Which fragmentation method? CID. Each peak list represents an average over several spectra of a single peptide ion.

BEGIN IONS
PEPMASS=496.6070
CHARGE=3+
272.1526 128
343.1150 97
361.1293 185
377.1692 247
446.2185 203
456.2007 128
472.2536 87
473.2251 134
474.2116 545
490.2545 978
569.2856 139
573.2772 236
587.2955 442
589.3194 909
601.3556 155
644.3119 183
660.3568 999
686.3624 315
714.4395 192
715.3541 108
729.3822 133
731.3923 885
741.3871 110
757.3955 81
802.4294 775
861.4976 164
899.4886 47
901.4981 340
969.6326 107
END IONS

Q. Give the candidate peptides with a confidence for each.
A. ISDSALVAAAVLSDR (prob. 0.99)

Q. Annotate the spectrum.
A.
- y3+, 377.17
- y4+, 490.25
- y5+, 589.32
- y6+, 660.36
- y7+, 731.39
- y8+, 802.43
- y9+, 901.50
- b5+, 474.21
- b6+, 587.30
- b7+, 686.36
- b8+, 757.40
- y4-NH3+, 473.23
- b5-H2O+, 456.20
- b6-H2O+, 569.29
- a5+, 446.22
- SAL internal, 272.15
- SDSA internal, 361.13

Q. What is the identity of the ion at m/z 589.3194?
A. You are looking at y5+ at m/z 589.3194, which corresponds to the last 5 residues (VLSDR), charge 1+.

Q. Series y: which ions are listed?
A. y3, y4, y5, y6, y7, y8 and y9.

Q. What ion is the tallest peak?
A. That peak, m/z 660.3568, is y6+: the last 6 residues (AVLSDR), charge 1+.